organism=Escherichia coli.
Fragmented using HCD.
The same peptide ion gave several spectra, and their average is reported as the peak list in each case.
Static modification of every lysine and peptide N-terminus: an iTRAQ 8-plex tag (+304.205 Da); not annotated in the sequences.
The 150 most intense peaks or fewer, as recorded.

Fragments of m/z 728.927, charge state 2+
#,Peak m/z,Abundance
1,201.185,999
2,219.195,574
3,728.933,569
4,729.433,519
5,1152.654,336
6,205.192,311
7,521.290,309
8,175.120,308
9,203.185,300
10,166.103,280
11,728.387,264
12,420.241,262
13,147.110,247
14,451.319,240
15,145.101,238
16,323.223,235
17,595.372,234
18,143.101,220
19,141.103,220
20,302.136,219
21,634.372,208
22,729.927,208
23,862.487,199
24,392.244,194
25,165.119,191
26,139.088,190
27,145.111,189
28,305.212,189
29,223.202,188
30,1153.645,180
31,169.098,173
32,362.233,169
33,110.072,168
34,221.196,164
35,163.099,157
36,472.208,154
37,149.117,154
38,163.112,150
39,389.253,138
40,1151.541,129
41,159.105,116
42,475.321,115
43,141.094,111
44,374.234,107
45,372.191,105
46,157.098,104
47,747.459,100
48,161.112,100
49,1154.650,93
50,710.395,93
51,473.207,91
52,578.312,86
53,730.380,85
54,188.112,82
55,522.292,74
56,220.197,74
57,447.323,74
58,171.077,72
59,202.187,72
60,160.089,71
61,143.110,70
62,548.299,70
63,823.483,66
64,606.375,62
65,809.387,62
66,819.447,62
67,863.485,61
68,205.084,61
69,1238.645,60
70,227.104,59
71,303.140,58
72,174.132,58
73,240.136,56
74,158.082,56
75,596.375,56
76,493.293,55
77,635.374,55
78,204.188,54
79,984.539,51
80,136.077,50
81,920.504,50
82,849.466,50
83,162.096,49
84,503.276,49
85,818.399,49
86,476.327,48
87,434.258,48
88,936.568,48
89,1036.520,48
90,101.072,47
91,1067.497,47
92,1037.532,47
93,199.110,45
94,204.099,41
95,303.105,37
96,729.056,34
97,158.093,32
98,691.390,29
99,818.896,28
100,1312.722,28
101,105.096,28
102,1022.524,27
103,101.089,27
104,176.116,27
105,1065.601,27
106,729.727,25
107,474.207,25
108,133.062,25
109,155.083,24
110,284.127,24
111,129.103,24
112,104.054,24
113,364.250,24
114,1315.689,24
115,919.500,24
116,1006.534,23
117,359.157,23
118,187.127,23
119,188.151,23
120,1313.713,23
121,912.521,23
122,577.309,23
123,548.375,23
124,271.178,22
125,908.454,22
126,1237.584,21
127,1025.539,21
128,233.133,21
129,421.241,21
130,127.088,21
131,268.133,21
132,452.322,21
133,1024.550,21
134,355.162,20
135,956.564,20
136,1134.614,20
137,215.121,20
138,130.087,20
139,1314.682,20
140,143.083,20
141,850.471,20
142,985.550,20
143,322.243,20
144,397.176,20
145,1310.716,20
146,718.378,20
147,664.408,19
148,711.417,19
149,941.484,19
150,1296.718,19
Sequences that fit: {"SEIIDGSK": 0.99}
Modifications: only the fixed ones | Elemental formula: C49[13C]14H109N15[15N]2O21 | Explained intensity: 24% | Backbone bonds with an ion: 7 of 7 | Source protein: Phosphoribosylformylglycinamidine cyclo-ligase (purM, P08178) | Taxon: Escherichia coli
Fragment assignments:
- 451.32: y_1
- 595.37: y_3
- 710.40: y_4
- 823.48: y_5
- 936.57: y_6
- 1065.60: y_7
- 392.24: b_1
- 521.29: b_2
- 634.37: b_3
- 747.46: b_4
- 862.49: b_5
- 919.50: b_6
- 1006.53: b_7
- 503.28: b_2-H2O
- 364.25: a_1
- 493.29: a_2
- 606.38: a_3
- 728.93: precursor^2+
- 305.21: whole tag
- 452.32: y_1 iso1
- 522.29: b_2 iso1
- 596.38: y_3 iso1
- 635.37: b_3 iso1
- 729.43: precursor^2+ iso1
- 729.93: precursor^2+ iso2
- 863.49: b_5 iso1